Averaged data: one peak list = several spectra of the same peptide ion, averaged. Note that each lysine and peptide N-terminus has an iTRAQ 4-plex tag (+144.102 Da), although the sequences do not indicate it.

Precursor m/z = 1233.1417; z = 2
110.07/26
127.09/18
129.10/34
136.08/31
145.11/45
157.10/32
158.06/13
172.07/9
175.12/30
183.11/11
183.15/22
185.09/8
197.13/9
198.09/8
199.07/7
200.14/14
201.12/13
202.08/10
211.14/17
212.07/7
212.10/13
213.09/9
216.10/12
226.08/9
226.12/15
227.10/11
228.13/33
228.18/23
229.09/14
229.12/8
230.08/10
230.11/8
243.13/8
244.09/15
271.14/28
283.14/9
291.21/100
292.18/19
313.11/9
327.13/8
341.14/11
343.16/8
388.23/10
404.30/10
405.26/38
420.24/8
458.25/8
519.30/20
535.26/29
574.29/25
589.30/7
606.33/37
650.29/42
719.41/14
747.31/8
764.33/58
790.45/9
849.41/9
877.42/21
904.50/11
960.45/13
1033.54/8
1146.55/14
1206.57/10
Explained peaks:
145.11  tag ion
291.21  y(1)
292.18  b(1)
343.16  int(DNI)
388.23  y(2)-NH3
405.26  y(2)
420.24  b(2)
519.30  y(3)
535.26  b(3)
589.30  y(4)-NH3
606.33  y(4)
650.29  b(4)
719.41  y(5)
747.31  b(5)-NH3
764.33  b(5)
790.45  y(6)
849.41  a(6)
877.42  b(6)
904.50  y(7)
960.45  b(7)-H2O
1033.54  y(8)
1206.57  b(9)
Peptide call: FQDDNITIDIIENALSNNK
Reliability: secure
Not ruled out: none
Theoretical neutral mass: 2464.2689 Da | Bonds covered: 15 of 18 | Stretches of unproven order: T7-D9

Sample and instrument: The sample is from Plasmodium falciparum. The fragments were produced by HCD.